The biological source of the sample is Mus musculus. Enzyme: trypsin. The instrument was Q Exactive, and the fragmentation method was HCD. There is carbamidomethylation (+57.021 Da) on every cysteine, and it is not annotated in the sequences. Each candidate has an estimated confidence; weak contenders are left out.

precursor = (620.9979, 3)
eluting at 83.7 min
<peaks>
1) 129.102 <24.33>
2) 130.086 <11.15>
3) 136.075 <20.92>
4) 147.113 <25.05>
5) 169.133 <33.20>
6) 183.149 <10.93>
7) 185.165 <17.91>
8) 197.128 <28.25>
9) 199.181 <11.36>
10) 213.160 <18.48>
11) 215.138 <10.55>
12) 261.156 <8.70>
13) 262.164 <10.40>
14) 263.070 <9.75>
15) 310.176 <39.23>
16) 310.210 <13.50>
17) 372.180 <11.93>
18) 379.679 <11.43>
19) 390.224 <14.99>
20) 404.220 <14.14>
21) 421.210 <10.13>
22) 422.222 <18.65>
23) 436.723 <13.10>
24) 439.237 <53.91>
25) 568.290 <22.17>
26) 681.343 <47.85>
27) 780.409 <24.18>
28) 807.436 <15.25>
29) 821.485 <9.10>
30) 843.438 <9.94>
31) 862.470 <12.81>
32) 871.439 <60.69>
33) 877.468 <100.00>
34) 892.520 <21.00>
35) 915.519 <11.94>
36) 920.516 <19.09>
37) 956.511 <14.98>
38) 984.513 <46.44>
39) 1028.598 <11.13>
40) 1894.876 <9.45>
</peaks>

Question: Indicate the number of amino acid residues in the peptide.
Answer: 15 residues.

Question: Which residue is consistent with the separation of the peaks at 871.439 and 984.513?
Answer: Measured gap 113.074 versus residue mass 113.084: a match to leucine or isoleucine (L/I).

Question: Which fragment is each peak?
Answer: y1 147.113, y2 310.176, y5 681.343, y6 780.409, y7 877.468, y7^2+ 439.237, b2 263.070, b6^2+ 379.679, b7 871.439, b8 984.513, y1-H2O 129.102, y1-NH3 130.086, y3-H2O 421.210, b7-CH4SO 807.436, b8-CH4SO 920.516, a7 843.438, int. PV-CO 169.133, int. VL-CO 185.165, int. PV 197.128, int. VL 213.160, int. IPV 310.210, immonium Y 136.075

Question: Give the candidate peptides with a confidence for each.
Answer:
1. M[+15.9949]DELRPLIPVLEEYK - firm, 99%

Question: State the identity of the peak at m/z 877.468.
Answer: At m/z 877.468 the ion is y7, which denotes the last 7 residues (PVLEEYK), charge 1+.

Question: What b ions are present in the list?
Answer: b2, b6, b7 and b8.

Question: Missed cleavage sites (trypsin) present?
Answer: None were missed.